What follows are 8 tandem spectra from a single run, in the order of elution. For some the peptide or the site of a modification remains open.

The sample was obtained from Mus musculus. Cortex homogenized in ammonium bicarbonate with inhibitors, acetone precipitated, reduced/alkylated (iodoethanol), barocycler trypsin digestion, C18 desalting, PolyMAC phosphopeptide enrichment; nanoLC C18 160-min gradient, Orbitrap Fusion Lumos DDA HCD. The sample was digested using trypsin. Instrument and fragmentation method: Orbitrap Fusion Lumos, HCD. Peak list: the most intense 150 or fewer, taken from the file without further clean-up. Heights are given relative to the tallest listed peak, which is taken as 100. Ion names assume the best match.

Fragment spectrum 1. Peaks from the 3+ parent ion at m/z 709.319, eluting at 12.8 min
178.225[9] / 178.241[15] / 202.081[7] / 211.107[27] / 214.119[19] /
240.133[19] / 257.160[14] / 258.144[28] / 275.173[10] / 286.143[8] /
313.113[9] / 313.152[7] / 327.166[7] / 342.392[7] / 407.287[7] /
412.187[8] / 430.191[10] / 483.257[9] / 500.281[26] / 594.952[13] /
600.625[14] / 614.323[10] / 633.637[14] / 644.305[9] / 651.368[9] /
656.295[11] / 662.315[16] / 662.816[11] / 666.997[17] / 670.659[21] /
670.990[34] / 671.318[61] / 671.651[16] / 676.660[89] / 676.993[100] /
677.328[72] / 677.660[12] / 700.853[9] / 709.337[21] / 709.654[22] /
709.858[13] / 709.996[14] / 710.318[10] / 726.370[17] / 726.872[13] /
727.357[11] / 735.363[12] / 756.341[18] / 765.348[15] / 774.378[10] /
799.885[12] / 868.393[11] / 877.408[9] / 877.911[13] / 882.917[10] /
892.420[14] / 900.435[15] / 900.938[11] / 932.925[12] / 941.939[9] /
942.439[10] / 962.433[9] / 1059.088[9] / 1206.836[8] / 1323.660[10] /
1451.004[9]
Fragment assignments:
275.173  y2 +QK
500.281  y4 +PQ
726.370  y6 +PE
430.191  b4
257.160  y2-H2O
258.144  y2-NH3
483.257  y4-NH3
671.318  y12-H3PO4(2+)
735.363  y13-H3PO4(2+)
799.885  y14-H3PO4(2+)
900.435  y16-H3PO4(2+)
211.107  b2-H2O
412.187  b4-H2O
756.341  b7-H3PO4
877.408  b16-H3PO4(2+)
676.660  parent-H3PO4(3+)
202.081  int NS
214.119  int VN
676.993  parent-H3PO4(3+) M+1
677.328  parent-H3PO4(3+) M+2
677.660  parent-H3PO4(3+) M+3
877.911  b16-H3PO4(2+) M+1
900.938  y16-H3PO4(2+) M+1
Peptide candidates:
  [Acetyl]-SVNSEKS[Phospho]SSSERPEPQQK - 30%
  [Acetyl]-SVNSEKSS[Phospho]SSERPEPQQK - 20%
  [Acetyl]-SVNSEKSSSS[Phospho]ERPEPQQK - 20%
  [Acetyl]-SVNSEKSSS[Phospho]SERPEPQQK - 15%
The doubt is over which residue is modified.
Protein: SRSF protein kinase 2 (Srpk2, O54781) | Residues: 2-19

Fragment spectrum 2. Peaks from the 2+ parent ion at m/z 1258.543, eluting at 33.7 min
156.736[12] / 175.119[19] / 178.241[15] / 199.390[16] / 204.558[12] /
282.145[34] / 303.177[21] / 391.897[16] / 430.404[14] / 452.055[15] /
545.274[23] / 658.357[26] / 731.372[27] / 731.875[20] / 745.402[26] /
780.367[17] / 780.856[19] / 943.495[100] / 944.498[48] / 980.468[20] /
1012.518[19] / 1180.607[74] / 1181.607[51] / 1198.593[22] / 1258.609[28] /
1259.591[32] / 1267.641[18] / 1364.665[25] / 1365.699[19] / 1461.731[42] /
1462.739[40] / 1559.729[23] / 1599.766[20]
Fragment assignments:
175.119  y1 +R
303.177  y3 +GA
545.274  y5 +NQ
658.357  y6 +L
745.402  y7 +S
943.495  y9 +PT
1559.729  y15
780.367  y15(2+)
1012.518  y10-H3PO4
1180.607  y12-H3PO4
1267.641  y13-H3PO4
1364.665  y14-H3PO4
1461.731  y15-H3PO4
731.372  y15-H3PO4(2+)
282.145  int PPS
731.875  y15-H3PO4(2+) M+1
944.498  y9 M+1
1181.607  y12-H3PO4 M+1
1462.739  y15-H3PO4 M+1
Peptide candidates:
  AAPTTSSSSS[Phospho]PPSPAS[Phospho]PTSLNQGAR - 55%
  AAPTTS[Phospho]SSSSPPSPAS[Phospho]PTSLNQGAR - 5%
  AAPTTSS[Phospho]SSSPPSPAS[Phospho]PTSLNQGAR - 5%
  AAPTTSSS[Phospho]SSPPSPAS[Phospho]PTSLNQGAR - 5%
The doubt is over which residue is modified.

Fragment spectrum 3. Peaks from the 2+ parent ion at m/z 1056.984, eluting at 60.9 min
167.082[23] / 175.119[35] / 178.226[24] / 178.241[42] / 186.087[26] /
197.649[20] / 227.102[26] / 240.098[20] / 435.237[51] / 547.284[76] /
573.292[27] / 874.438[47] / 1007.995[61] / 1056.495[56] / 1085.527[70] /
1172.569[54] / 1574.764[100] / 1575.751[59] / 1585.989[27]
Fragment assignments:
175.119  y1 +R
547.284  y5
874.438  y8 +PVM
1085.527  y10 +PN
1172.569  y11 +S
1574.764  y15
186.087  b2 +NA
1007.995  parent-H3PO4(2+)
Peptide candidates:
  NASS[Phospho]VPASFSPNPVMPSTSR - 50%
  NAS[Phospho]SVPASFSPNPVMPSTSR - 40%
The doubt is over which residue is modified.
Protein: Serine/threonine-protein phosphatase 4 regulatory subunit 4 (Ppp4r4, Q8C0Y0) | Residues: 826-845

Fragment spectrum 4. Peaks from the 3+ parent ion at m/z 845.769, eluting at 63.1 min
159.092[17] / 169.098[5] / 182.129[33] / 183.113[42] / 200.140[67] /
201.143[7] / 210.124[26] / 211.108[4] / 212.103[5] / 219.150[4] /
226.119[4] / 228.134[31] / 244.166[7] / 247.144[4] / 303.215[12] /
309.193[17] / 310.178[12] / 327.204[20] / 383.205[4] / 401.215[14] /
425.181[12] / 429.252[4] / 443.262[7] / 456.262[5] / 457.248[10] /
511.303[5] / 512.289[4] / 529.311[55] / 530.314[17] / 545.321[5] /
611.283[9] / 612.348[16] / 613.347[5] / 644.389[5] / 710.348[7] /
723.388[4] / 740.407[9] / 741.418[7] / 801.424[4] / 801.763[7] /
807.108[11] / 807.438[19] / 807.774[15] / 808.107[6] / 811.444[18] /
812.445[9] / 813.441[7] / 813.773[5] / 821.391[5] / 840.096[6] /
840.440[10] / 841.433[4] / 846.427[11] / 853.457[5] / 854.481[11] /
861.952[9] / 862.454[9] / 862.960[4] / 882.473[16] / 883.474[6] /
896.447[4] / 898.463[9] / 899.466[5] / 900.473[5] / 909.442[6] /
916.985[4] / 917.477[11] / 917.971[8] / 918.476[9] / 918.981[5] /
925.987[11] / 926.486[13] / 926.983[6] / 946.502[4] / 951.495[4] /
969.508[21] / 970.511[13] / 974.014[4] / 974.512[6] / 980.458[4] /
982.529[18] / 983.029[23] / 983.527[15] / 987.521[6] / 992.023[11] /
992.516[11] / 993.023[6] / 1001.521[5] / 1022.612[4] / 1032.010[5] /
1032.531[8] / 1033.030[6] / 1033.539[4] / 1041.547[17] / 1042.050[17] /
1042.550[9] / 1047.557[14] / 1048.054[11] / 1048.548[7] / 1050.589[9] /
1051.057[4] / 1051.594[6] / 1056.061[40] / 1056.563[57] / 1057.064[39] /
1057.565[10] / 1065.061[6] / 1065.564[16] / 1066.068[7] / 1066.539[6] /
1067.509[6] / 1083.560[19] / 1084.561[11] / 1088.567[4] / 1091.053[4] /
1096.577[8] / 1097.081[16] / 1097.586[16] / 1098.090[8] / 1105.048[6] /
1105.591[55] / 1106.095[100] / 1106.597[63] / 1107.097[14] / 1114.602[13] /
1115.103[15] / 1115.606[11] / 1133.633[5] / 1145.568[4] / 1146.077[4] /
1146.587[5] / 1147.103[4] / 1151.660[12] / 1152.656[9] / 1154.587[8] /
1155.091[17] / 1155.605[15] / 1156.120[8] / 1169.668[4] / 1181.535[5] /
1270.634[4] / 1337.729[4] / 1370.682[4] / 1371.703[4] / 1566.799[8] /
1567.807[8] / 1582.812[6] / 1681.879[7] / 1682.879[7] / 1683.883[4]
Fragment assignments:
303.215  y2 +RK
529.311  y4 +PE
980.458  y8
1181.535  y10 +NS
1105.048  y18(2+)
1154.587  y19(2+) +V
228.134  b2 +QV
327.204  b3 +V
511.303  y4-H2O
512.289  y4-NH3
612.348  y5-H3PO4
740.407  y6-H3PO4
811.444  y7-H3PO4
969.508  y9-H3PO4
1083.560  y10-H3PO4
1370.682  y12-H3PO4
1566.799  y14-H3PO4
861.952  y15-H3PO4(2+)
925.987  y16-H3PO4(2+)
982.529  y17-H3PO4(2+)
1056.061  y18-H3PO4(2+)
1105.591  y19-H3PO4(2+)
210.124  b2-H2O
211.108  b2-NH3
309.193  b3-H2O
310.178  b3-NH3
456.262  b4-H2O
457.248  b4-NH3
1151.660  b10-NH3
200.140  a2
840.096  parent-NH3(3+)
219.150  int VF-CO
247.144  int VF
383.205  int PER
545.321  int FLQR
159.092  Imm-W
201.143  a2 M+1
530.314  y4 M+1
613.347  y5-H3PO4 M+1
812.445  y7-H3PO4 M+1
813.441  y7-H3PO4 M+2
862.454  y15-H3PO4(2+) M+1
862.960  y15-H3PO4(2+) M+2
926.486  y16-H3PO4(2+) M+1
926.983  y16-H3PO4(2+) M+2
970.511  y9-H3PO4 M+1
983.029  y17-H3PO4(2+) M+1
983.527  y17-H3PO4(2+) M+2
1056.563  y18-H3PO4(2+) M+1
1057.064  y18-H3PO4(2+) M+2
1057.565  y18-H3PO4(2+) M+3
1084.561  y10-H3PO4 M+1
1106.095  y19-H3PO4(2+) M+1
1106.597  y19-H3PO4(2+) M+2
1107.097  y19-H3PO4(2+) M+3
1152.656  b10-NH3 M+1
1155.091  y19(2+) M+1
1567.807  y14-H3PO4 M+1
Peptide candidates:
  QVVFLQRPVTWNSAAQT[Phospho]PERK - 99%
Protein: Raftlin-2 (Rftn2, Q8CHX7) | Residues: 392-412 | Order not fixed by the main ion series: Q1-V2, F4-W11, N12-S13, A14-T17, P18-E19, R20-K21

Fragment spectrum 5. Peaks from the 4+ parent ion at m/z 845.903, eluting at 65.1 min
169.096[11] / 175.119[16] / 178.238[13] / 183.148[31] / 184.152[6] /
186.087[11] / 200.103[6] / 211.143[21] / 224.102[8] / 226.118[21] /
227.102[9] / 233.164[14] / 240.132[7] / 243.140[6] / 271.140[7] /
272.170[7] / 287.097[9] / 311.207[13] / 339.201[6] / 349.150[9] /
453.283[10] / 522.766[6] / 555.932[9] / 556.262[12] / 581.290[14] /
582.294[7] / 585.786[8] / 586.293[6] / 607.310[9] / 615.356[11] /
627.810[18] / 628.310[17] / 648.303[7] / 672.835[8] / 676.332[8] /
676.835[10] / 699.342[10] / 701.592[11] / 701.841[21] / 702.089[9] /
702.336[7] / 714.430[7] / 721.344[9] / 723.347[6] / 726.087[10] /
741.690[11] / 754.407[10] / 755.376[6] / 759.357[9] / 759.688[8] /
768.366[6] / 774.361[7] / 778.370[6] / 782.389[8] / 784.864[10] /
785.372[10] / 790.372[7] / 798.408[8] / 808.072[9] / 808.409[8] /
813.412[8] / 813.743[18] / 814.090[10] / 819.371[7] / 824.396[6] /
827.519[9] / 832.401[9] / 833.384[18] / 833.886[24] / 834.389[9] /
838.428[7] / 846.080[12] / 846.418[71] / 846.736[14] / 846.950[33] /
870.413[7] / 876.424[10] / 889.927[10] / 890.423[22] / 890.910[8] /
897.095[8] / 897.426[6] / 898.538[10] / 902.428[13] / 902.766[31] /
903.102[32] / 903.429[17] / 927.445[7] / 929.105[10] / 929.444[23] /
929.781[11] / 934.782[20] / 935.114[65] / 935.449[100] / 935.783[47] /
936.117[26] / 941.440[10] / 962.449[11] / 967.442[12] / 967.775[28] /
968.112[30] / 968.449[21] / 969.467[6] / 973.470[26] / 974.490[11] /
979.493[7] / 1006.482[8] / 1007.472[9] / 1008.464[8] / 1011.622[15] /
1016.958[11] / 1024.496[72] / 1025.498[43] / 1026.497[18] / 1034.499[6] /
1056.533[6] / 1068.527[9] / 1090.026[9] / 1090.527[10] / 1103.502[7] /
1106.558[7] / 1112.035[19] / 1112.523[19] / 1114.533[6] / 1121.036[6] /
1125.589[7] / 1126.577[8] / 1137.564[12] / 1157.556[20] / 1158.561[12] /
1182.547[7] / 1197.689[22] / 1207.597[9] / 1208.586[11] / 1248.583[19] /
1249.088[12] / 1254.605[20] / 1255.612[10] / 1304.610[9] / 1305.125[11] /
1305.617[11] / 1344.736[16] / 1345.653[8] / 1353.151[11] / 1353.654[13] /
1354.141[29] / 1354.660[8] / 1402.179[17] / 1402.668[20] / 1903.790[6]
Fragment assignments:
175.119  y1 +R
798.408  y6
927.445  y7 +E
1024.496  y8 +P
768.366  y13(2+)
870.413  y15(2+) +FG
967.442  y25(3+)
271.140  b4
1006.482  y8-H2O
1007.472  y8-NH3
1207.597  y10-NH3
1304.610  y23-H3PO4(2+)
1353.151  y24-H3PO4(2+)
967.775  y25(3+) M+1
968.112  y25(3+) M+2
968.449  y25(3+) M+3
1025.498  y8 M+1
1026.497  y8 M+2
1353.654  y24-H3PO4(2+) M+1
Peptide candidates:
  AAAGPLPPIS[Phospho]ADTRDQFGSSHSLPEVQQHMR - 45%
  AAAGPLPPISADT[Phospho]RDQFGSSHSLPEVQQHMR - 20%
  AAAGPLPPISADTRDQFGS[Phospho]SHSLPEVQQHMR - 10%
  AAAGPLPPISADTRDQFGSS[Phospho]HSLPEVQQHMR - 10%
The doubt is over which residue is modified.
Protein: Protein piccolo (Pclo, Q9QYX7) | Residues: 4304-4334

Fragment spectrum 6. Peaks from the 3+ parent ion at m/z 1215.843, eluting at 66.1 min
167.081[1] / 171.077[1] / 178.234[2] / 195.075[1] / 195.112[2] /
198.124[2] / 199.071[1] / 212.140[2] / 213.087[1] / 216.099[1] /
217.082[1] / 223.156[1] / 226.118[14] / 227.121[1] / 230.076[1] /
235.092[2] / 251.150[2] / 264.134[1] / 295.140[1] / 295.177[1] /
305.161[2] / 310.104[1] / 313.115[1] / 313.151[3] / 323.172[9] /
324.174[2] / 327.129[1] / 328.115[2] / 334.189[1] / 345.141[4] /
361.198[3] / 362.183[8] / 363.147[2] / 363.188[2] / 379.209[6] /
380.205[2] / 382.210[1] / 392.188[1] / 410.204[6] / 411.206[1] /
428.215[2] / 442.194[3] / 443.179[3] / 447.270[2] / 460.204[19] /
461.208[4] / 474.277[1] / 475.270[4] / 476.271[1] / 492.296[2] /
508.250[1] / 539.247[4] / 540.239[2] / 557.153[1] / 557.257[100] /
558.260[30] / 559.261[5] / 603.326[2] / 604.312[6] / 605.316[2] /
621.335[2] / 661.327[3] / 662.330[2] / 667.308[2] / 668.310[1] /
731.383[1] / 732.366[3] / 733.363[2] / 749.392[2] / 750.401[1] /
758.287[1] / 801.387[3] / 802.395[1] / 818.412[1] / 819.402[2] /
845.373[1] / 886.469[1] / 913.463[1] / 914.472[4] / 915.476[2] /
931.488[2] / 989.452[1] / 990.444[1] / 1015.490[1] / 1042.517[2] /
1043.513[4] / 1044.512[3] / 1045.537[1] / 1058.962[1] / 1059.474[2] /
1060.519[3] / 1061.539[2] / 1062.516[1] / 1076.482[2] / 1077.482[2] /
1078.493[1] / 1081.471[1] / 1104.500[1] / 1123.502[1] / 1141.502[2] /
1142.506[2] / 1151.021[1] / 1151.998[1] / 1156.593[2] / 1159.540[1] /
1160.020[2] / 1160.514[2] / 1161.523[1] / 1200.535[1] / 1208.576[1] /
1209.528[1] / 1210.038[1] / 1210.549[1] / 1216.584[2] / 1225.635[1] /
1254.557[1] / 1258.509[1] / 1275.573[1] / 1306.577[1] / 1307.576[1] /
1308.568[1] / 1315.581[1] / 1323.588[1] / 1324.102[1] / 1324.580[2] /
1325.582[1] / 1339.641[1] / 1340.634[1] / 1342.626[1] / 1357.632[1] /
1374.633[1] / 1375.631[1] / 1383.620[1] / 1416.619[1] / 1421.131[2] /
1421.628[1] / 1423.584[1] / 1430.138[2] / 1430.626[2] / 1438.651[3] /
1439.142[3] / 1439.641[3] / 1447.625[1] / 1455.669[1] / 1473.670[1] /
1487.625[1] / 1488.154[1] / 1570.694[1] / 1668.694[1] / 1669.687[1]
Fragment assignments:
235.092  y2 +SE
363.147  y3 +Q
460.204  y4 +P
557.257  y5 +P
379.209  b3 +QLH
492.296  b4 +I
621.335  b5 +E
749.392  b7 +GA
217.082  y2-H2O
345.141  y3-H2O
442.194  y4-H2O
443.179  y4-NH3
539.247  y5-H2O
667.308  y6-H2O
361.198  b3-H2O
362.183  b3-NH3
474.277  b4-H2O
475.270  b4-NH3
603.326  b5-H2O
604.312  b5-NH3
661.327  b6-NH3
731.383  b7-H2O
732.366  b7-NH3
818.412  b8-H3PO4
1141.502  b10-NH3
1340.634  b12-H3PO4
1570.694  b14-H3PO4
195.112  int PP
198.124  int QP-CO
216.099  int QS
223.156  int LH-CO
226.118  int QP
230.076  int ND
251.150  int LH
295.140  int PQS-H2O
313.151  int PQS
323.172  int QPP
410.204  int PPQS
227.121  int QP M+1
324.174  int QPP M+1
363.188  b3-NH3 M+1
411.206  int PPQS M+1
461.208  y4 M+1
476.271  b4-NH3 M+1
558.260  y5 M+1
559.261  y5 M+2
605.316  b5-NH3 M+1
662.330  b6-NH3 M+1
668.310  y6-H2O M+1
733.363  b7-NH3 M+1
750.401  b7 M+1
1142.506  b10-NH3 M+1
Peptide candidates:
  QLHIEGAS[Phospho]LELS[Phospho]DDDTESKTSDVNDTQPPQSE - 20%
  QLHIEGASLELS[Phospho]DDDTESKTS[Phospho]DVNDTQPPQSE - 10%
  QLHIEGAS[Phospho]LELSDDDTESKTS[Phospho]DVNDTQPPQSE - 10%
  QLHIEGASLELS[Phospho]DDDTES[Phospho]KTSDVNDTQPPQSE - 10%
The doubt is over which residue is modified.

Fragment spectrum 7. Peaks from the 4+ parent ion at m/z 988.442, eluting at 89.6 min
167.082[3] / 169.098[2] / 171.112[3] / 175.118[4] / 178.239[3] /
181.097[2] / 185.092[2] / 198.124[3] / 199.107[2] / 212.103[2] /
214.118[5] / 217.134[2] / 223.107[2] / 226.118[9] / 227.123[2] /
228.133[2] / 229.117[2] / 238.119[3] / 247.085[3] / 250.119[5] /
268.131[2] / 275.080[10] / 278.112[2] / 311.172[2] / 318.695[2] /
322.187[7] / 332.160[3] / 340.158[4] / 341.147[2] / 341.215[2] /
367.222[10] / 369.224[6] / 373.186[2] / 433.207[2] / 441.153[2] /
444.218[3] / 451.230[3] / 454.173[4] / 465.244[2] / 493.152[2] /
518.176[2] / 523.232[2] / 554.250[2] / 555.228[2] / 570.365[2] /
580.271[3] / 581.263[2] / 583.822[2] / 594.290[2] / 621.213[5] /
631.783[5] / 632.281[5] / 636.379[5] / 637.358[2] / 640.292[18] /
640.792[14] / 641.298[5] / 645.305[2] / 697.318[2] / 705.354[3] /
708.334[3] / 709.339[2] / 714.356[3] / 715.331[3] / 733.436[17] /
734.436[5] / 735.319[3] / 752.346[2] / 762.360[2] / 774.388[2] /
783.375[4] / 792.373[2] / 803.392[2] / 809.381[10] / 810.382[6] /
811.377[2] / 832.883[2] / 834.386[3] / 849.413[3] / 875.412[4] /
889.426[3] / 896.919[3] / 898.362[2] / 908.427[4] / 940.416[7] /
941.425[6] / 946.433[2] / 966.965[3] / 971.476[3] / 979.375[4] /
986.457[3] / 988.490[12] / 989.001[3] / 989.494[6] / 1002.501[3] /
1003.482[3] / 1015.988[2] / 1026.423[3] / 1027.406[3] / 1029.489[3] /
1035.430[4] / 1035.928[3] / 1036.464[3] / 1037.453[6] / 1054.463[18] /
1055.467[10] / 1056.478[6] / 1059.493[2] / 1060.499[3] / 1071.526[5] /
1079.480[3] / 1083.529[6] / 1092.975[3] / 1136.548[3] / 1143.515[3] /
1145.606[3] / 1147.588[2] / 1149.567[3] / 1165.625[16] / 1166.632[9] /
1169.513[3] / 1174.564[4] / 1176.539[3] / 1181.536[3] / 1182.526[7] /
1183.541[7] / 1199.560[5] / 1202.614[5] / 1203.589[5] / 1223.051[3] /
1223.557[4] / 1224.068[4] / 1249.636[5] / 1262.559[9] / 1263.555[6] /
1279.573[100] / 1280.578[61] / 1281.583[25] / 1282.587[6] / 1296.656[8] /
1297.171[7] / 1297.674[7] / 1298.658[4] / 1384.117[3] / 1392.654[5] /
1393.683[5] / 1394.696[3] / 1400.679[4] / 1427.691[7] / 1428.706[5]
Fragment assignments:
175.118  y1 +R
322.187  y2 +F
451.230  y3 +E
226.118  y3(2+)
580.271  y4 +E
708.334  y5 +Q
809.381  y6 +T
940.416  y7 +M
1054.463  y8 +N
1182.526  y9 +Q
1279.573  y10 +P
640.292  y10(2+)
1392.654  y11 +L
275.080  b2 +NC[Carbamidomethyl]
1035.430  b19(2+)
1036.464  y8-H2O
1262.559  y10-NH3
631.783  y10-NH3(2+)
441.153  b4-H3PO4
898.362  b8-H3PO4
1026.423  b10-H3PO4
247.085  a2
214.118  int VN
228.133  int NL
250.119  int NY-CO
278.112  int NY
493.152  int PS[Phospho]PM
621.213  int PS[Phospho]PMQ
632.281  y10-NH3(2+) M+1
640.792  y10(2+) M+1
641.298  y10(2+) M+2
709.339  y5 M+1
810.382  y6 M+1
941.425  y7 M+1
1035.928  b19(2+) M+1
1055.467  y8 M+1
1056.478  y8 M+2
1263.555  y10-NH3 M+1
1280.578  y10 M+1
1281.583  y10 M+2
1282.587  y10 M+3
Peptide candidates:
  NC[Carbamidomethyl]PS[Phospho]PMQTGAATDDSKTNLIVNYLPQNMTQEEFR - 60%
  NC[Carbamidomethyl]PSPMQTGAATDDS[Phospho]KTNLIVNYLPQNMTQEEFR - 10%
  NC[Carbamidomethyl]PSPMQT[Phospho]GAATDDSKTNLIVNYLPQNMTQEEFR - 5%
  NC[Carbamidomethyl]PSPMQTGAAT[Phospho]DDSKTNLIVNYLPQNMTQEEFR - 5%
The doubt is over which residue is modified.
Protein: ELAV-like protein 4 (Elavl4, Q61701) | Residues: 35-68

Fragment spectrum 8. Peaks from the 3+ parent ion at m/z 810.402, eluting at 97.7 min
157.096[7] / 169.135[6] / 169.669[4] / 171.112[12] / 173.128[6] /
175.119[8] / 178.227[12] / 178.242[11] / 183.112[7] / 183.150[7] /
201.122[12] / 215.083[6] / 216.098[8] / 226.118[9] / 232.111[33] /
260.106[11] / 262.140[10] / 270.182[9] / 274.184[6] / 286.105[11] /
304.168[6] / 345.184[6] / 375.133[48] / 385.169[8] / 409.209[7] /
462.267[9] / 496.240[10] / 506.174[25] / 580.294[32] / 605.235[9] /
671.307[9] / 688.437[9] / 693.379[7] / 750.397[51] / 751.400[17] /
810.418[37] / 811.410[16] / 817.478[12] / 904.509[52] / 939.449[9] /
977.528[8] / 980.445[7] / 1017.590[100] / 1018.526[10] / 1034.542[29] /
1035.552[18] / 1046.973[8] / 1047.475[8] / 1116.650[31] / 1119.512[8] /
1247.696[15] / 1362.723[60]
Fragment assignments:
580.294  y6
693.379  y7 +I
750.397  y8 +G
977.528  y10 +NL
1034.542  y11 +G
171.112  b2 +GL
605.235  b6-H2O
751.400  y8 M+1
1035.552  y11 M+1
Peptide candidates:
  GLGS[Phospho]DLDSSLASLVGNLGISGTTSK - 40%
  GLGSDLDSSLAS[Phospho]LVGNLGISGTTSK - 25%
  GLGSDLDSS[Phospho]LASLVGNLGISGTTSK - 15%
  GLGSDLDS[Phospho]SLASLVGNLGISGTTSK - 15%
The doubt is over which residue is modified.
Protein: Clathrin coat assembly protein AP180 (Snap91, Q61548) | Residues: 750-774